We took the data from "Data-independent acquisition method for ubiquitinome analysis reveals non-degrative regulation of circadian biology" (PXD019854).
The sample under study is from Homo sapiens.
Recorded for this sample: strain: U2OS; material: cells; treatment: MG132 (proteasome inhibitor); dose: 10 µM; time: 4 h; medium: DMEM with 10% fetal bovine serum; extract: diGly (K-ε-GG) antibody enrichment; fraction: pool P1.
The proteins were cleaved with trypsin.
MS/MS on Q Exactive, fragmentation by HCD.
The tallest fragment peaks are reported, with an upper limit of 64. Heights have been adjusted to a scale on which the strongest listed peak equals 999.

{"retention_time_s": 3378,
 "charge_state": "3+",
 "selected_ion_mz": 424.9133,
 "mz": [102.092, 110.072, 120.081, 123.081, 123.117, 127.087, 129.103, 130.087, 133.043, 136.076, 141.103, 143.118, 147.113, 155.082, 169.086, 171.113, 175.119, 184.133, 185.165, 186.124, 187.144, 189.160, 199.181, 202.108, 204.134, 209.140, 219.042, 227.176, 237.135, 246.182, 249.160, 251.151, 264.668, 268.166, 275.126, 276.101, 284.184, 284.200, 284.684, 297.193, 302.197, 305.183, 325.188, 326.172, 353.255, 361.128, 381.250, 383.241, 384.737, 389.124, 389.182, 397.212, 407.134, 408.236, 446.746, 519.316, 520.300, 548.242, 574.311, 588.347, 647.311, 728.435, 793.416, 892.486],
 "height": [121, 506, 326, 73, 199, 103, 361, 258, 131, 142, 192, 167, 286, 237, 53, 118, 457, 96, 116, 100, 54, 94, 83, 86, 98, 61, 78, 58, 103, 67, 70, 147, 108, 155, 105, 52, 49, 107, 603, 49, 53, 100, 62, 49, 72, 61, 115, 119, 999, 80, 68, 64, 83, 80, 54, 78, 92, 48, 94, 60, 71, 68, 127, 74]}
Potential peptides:
1) PGLLVC(+57.02)LHHVK	confident
Mods: carbamidomethylation on C6; Error: +0.6 ppm; Share of listed intensity explained: 34%; Backbone bonds with an ion: 9 of 10; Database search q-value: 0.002; Source protein: Lysine-specific demethylase 5B (KDM5B, Q9UGL1); Stretches of unproven order: C6-L7
Peak labels: 110.072: immonium H | 127.087: a2 | 129.103: y1-H2O | 130.087: y1-NH3 | 133.043: immonium C(cam) | 147.113: y1 | 155.082: b2 | 246.182: y2 | 268.166: b3 | 284.200: int GLL | 353.255: a4 | 381.250: b4 | 383.241: y3 | 397.212: y6(2+) | 446.746: y7(2+) | 520.300: y4 | 548.242: int C(+57.02)LHH | 588.347: y10(2+) | 793.416: y6 | 892.486: y7